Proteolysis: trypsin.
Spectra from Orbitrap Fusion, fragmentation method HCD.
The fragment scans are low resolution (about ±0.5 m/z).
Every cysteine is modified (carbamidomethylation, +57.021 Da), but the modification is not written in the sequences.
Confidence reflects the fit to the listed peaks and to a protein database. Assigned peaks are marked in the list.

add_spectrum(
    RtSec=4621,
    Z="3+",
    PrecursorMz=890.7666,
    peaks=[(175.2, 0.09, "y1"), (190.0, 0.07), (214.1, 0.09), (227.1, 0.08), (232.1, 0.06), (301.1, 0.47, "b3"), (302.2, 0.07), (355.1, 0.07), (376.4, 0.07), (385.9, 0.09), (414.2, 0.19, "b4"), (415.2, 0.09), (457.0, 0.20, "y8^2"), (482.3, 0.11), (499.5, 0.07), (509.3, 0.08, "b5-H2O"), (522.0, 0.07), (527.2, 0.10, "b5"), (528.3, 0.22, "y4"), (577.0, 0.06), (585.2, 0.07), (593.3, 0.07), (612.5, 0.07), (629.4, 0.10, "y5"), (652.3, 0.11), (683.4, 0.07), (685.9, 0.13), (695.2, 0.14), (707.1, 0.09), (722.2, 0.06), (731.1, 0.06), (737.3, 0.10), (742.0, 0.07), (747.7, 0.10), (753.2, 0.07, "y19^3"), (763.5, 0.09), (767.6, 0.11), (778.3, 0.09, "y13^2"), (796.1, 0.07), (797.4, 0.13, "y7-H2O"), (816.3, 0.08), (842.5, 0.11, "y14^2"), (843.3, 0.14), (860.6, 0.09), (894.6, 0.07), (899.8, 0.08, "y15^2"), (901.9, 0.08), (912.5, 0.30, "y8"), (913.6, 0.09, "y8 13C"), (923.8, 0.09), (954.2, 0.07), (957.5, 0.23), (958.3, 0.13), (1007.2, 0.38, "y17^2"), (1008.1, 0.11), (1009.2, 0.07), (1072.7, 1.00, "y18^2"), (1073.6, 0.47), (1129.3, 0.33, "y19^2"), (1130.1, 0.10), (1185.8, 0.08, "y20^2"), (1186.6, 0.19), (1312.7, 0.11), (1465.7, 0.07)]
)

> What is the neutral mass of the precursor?
Applying (m/z − 1.00728) × 3 yields 2669.278 Da.

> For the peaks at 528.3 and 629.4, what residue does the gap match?
The peaks are 101.1 apart, matching threonine (T) with residue mass 101.0.

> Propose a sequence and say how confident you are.
DGQLIMVDDERFPLEPGETPQQR, probability 0.99

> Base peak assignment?
That's y18^2 at m/z 1072.7, in other words the last 18 residues (MVDDERFPLEPGETPQQR), charge 2+.

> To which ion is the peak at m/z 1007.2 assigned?
The peak at m/z 1007.2 is y17^2: the last 17 residues (VDDERFPLEPGETPQQR), charge 2+.

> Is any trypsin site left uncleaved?
1 (after R11).

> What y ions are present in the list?
y1, y4, y5, y8, y13, y14, y15, y17, y18, y19 and y20.